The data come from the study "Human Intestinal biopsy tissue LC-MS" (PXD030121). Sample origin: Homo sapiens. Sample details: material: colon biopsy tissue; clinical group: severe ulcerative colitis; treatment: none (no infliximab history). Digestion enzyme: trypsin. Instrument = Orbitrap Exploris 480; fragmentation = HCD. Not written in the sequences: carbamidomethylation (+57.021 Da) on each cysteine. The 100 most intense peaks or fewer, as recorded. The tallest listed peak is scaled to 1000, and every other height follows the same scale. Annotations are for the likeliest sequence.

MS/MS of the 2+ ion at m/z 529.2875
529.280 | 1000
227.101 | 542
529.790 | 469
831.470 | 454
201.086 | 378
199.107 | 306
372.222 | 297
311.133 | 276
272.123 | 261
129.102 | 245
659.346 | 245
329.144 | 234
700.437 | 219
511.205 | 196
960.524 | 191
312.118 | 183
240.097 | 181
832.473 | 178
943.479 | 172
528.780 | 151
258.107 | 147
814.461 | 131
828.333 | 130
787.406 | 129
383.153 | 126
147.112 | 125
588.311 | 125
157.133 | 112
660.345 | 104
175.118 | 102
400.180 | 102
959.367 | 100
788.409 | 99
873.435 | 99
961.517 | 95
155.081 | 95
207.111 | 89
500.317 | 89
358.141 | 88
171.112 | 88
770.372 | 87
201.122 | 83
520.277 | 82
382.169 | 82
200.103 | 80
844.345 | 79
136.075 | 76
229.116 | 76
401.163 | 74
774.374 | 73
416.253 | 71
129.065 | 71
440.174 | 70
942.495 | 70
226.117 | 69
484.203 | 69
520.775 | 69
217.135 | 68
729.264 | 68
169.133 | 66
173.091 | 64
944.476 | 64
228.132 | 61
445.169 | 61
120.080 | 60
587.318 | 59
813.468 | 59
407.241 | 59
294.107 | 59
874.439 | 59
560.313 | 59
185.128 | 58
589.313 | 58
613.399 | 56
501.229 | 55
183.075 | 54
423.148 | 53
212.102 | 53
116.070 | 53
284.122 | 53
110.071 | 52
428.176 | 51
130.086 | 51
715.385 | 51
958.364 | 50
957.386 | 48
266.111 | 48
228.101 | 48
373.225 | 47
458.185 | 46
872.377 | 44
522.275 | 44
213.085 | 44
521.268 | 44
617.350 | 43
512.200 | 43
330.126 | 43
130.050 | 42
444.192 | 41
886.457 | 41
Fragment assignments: y1-H2O (129.10) | y1-NH3 (130.09) | y1 (147.11) | a2 (199.11) | b2 (227.10) | b3 (358.14) | y3 (372.22) | y3 13C (373.23) | b4 (445.17) | y4 (500.32) | parent-H2O^2 (520.28) | parent-H2O^2 13C (520.78) | y5 (613.40) | y6 (700.44) | y7-H2O (813.47) | y7 (831.47) | y7 13C (832.47) | y8-H2O (942.50) | y8-NH3 (943.48) | y8-NH3 13C (944.48)
Matches:
- PEMSIKPQK (prob. 0.99)
Modifications: none
Elemental formula: C46H80N12O14S
Mass error: -3.1 ppm
Explained intensity: 27%
Backbone bonds with an ion: 6 of 8
Source protein: Neuroblast differentiation-associated protein AHNAK (AHNAK, Q09666)
Residues: 1442-1450
Neutral mass: 1056.560 Da
Peptide ends: one end was not made by the enzyme
Residues whose order the peaks leave open: P1-E2, P7-Q8